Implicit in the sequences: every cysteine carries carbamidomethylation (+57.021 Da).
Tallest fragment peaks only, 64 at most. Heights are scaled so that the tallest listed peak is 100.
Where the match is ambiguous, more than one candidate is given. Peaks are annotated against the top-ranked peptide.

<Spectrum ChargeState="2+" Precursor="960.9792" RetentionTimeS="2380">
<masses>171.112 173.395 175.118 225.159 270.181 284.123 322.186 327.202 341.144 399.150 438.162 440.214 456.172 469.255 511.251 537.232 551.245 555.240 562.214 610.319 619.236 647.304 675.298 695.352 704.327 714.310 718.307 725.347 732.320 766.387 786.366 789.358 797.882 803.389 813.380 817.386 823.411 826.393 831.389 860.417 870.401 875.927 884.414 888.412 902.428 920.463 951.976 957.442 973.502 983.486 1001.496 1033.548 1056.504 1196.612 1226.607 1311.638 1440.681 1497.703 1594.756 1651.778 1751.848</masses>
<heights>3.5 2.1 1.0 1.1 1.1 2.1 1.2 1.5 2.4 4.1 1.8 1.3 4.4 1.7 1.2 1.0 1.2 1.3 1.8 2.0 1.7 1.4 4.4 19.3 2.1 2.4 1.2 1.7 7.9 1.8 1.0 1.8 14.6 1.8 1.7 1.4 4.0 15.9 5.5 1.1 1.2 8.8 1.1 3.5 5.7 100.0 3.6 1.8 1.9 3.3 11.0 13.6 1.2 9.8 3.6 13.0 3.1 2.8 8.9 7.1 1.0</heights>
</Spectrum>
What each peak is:
175.118  y1
322.186  y2
469.255  y3
695.352  y5
766.387  y6
823.411  y7
920.463  y8
1033.548  y9
1196.612  y10
1311.638  y11
1440.681  y12
1497.703  y13
1594.756  y14
797.882  y14^2+
1651.778  y15
826.393  y15^2+
875.927  y16^2+
171.112  b2
270.181  b3
327.202  b4
610.319  b7
725.347  b8
888.412  b9
1001.496  b10
1226.607  b13
817.386  y15-H2O^2+
870.401  b9-H2O
983.486  b10-H2O
860.417  a9
973.502  a10
951.976  parent-H2O^2+
284.123  internal-PGE
341.144  internal-GPGE
399.150  internal-PGED
562.214  internal-PGEDY
675.298  internal-PGEDYL
Likeliest peptide: VAVGPGEDYLPGAPEFFR (very high, 99%)
Modifications: none
Elemental formula: C90H129N21O26
Precursor mass error: +1.1 ppm
Explained intensity: 84%
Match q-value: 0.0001
From protein: cysteine-S-conjugate beta-lyase (patB, A0A0D8FX10)
Organism: Ferrimicrobium acidiphilum
Measured neutral mass: 1919.944 Da
Residues whose order the peaks leave open: V1-A2, P14-E15

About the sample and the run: The biological material was derived from Ferrimicrobium acidiphilum DSM 19497. Conditions of this sample: run type: fraction series; strain: DSM 19497; material: cells; fraction: basic reverse phase fraction 11. The protein sample was treated with trypsin for digestion. Acquisition details: instrument Orbitrap Fusion, fragmentation HCD.